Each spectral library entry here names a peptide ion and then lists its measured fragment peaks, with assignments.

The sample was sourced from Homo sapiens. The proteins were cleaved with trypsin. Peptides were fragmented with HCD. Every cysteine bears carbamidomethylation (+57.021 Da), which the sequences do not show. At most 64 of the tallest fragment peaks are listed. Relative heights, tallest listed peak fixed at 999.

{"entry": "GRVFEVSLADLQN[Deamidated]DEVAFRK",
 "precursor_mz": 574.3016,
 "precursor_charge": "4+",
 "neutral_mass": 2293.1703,
 "mz_array": [101.071, 102.055, 104.053, 110.072, 118.086, 120.081, 129.066, 129.102, 130.050, 130.065, 130.086, 131.118, 136.076, 141.018, 147.113, 157.133, 159.091, 173.129, 185.128, 201.123, 229.117, 242.150, 249.126, 300.155, 375.218, 450.282, 460.265, 490.244, 521.319, 545.274, 545.763, 554.279, 561.308, 589.309, 610.816, 620.385, 658.330, 660.379, 668.332, 668.831, 676.339, 688.378, 695.344, 703.850, 749.428, 757.397, 760.419, 760.895, 771.406, 775.409, 799.370, 804.412, 853.423, 860.477, 864.458, 888.488, 898.438, 961.459, 976.220, 979.482, 1074.556, 1090.506, 1107.546, 1108.531],
 "intensity_array": [302, 200, 440, 237, 130, 622, 111, 293, 73, 107, 211, 68, 384, 67, 282, 180, 120, 590, 124, 685, 177, 199, 397, 254, 71, 121, 110, 186, 407, 235, 381, 250, 174, 968, 336, 162, 125, 66, 397, 406, 68, 312, 143, 521, 250, 642, 142, 133, 162, 657, 66, 125, 67, 155, 325, 193, 63, 69, 63, 999, 68, 139, 163, 115],
 "ion": ["Imm-Q", "Imm-E", "", "", "", "Imm-F", "", "y1-H2O", "", "", "y1-NH3", "", "", "", "y1", "int LA-CO", "", "int SL-CO", "int LA", "int SL", "int EV", "int LQ", "", "int LAD", "y6²⁺", "y3", "b4", "y8²⁺", "y4", "y9-H2O²⁺", "y9-NH3²⁺", "y9²⁺", "", "b5", "y10²⁺", "y5", "", "a6", "y11²⁺", "y11²⁺ M+1", "", "b6", "y12-NH3²⁺", "y12²⁺", "y6", "b7-H2O", "", "", "", "b7", "", "", "", "", "y7", "b8", "", "", "", "y8", "b10", "y9-NH3", "y9", ""]}
Confidence in the match: 0.99

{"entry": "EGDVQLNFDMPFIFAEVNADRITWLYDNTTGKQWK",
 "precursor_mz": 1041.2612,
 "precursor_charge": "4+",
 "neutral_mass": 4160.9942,
 "mz_array": [120.081, 187.109, 214.156, 217.134, 228.135, 234.125, 242.150, 245.130, 262.120, 284.089, 302.099, 339.168, 355.163, 373.172, 377.148, 383.157, 401.171, 461.252, 490.231, 508.192, 511.216, 512.209, 529.227, 601.263, 620.804, 624.304, 625.291, 642.310, 739.329, 747.415, 886.112, 886.432, 902.964, 903.451, 936.966, 955.502, 962.506, 1005.184, 1048.531, 1049.524, 1049.872, 1077.540, 1087.213, 1105.555, 1136.228, 1155.099, 1174.263, 1174.573, 1175.221, 1211.915, 1212.277, 1219.622, 1220.106, 1240.600, 1248.612, 1255.130, 1255.625, 1328.670, 1385.225, 1458.745, 1498.761, 1507.274, 1572.789, 1630.312],
 "intensity_array": [190, 153, 124, 145, 373, 175, 126, 227, 473, 471, 597, 146, 883, 395, 601, 455, 263, 125, 129, 122, 420, 145, 279, 137, 131, 242, 135, 297, 134, 129, 148, 135, 155, 145, 153, 138, 288, 615, 134, 368, 174, 227, 258, 207, 180, 180, 197, 359, 288, 213, 194, 265, 227, 230, 124, 356, 597, 809, 247, 132, 173, 999, 149, 213],
 "ion": ["Imm-F", "", "int QL-CO", "int PF-CO", "int VQ", "int NF-CO", "int QL", "int PF", "int NF", "b3-H2O", "b3", "", "", "a4", "int NFD", "b4-H2O", "b4", "y3", "int LNFD", "int NFDM", "b5-H2O", "b5-NH3", "b5", "", "y10²⁺", "b6-H2O", "b6-NH3", "b6", "b7-NH3", "y6", "y22³⁺", "", "", "", "", "y15²⁺", "y8", "y25³⁺", "y17²⁺", "", "", "y9", "y27³⁺", "y18²⁺", "y28³⁺", "y19²⁺", "", "", "", "", "", "y20²⁺", "", "y10", "", "y21²⁺", "y21²⁺ M+1", "y22²⁺", "y23²⁺", "y24²⁺", "y25-NH3²⁺", "y25²⁺", "y26²⁺", "y27²⁺"]}
Confidence in the match: 0.99